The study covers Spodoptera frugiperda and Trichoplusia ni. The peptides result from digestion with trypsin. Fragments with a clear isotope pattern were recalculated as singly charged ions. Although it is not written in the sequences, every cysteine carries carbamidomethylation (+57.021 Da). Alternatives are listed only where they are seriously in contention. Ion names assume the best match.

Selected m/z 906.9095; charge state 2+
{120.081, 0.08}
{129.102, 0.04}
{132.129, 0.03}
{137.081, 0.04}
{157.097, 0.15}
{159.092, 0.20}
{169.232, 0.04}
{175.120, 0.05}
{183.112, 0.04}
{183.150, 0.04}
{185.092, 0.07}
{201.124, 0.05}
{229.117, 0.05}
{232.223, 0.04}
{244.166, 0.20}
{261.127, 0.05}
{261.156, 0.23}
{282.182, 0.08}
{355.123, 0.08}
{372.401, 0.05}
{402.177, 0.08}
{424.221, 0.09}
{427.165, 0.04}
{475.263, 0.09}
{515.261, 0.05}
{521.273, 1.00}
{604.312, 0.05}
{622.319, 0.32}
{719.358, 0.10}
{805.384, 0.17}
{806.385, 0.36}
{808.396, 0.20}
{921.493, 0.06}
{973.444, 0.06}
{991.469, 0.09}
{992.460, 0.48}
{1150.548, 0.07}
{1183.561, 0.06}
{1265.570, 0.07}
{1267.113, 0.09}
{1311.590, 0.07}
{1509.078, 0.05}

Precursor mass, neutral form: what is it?
M = (m/z − 1.00728) × 2 = 1811.804 Da.

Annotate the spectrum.
y1-H2O (129.102), imm(W) (159.092), a2 (201.124), b2 (229.117), y2 (261.156), y3 (424.221), y4 (521.273), y5-H2O (604.312), y5 (622.319), y6 (808.396), y7 (921.493), y10 (1311.590)

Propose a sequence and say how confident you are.
LDGSEECTLWTPYNK, 99%